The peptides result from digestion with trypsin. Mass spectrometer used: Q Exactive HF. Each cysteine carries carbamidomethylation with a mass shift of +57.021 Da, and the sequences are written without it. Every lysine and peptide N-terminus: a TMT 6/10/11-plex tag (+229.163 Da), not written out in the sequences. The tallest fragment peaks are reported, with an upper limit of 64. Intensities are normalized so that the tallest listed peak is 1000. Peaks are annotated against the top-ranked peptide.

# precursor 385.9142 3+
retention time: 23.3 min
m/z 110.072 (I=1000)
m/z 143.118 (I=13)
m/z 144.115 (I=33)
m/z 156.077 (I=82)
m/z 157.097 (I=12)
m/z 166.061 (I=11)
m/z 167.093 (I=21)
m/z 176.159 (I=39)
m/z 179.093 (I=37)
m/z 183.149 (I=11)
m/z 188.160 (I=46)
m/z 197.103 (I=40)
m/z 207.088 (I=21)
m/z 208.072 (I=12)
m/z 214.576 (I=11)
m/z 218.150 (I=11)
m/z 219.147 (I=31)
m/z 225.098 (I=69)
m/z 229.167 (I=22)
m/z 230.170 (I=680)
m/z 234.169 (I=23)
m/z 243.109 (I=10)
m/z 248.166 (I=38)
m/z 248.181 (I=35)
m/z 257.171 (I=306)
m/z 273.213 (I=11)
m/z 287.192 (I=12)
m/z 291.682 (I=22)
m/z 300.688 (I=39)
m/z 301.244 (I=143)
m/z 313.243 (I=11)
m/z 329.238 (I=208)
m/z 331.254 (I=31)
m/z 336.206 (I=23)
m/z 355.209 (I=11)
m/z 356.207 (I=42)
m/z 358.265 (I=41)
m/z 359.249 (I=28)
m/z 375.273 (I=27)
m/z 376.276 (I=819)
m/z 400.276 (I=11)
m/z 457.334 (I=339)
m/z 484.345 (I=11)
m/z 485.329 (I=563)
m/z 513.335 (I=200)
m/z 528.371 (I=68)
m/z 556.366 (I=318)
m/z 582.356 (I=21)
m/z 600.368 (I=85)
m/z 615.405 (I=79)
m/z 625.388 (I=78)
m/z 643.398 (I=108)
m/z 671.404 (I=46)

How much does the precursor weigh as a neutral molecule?
1154.721 Da, from (m/z − 1.00728) × 3.

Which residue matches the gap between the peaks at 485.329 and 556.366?
Subtraction gives 71.037, which matches the residue mass of alanine (A) (71.037).

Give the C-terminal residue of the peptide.
That is lysine (K).

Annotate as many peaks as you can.
imm(H) (110.072), internal GV (157.097), internal SH-CO (197.103), internal SH-H2O (207.088), internal SH (225.098), intact tag (230.170), y2(2+) (257.171), y3-H2O(2+) (291.682), y3(2+) (300.688), a1 (301.244), b1 (329.238), y4(2+) (336.206), a2 (358.265), y1-NH3 (359.249), y1 (376.276), a3 (457.334), b3 (485.329), y2 (513.335), a4 (528.371), b4 (556.366), y3-H2O (582.356), y3 (600.368), a5 (615.405), b5-H2O (625.388), b5 (643.398), y4 (671.404)

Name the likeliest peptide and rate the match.
VGVASHK (99%)

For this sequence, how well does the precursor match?
The calculated value is m/z 385.9132, and the resulting error is +2.6 ppm.

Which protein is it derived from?
Protein S100-A8 (S100a8, P27005), residues 78 to 84.

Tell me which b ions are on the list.
b1, b3, b4 and b5.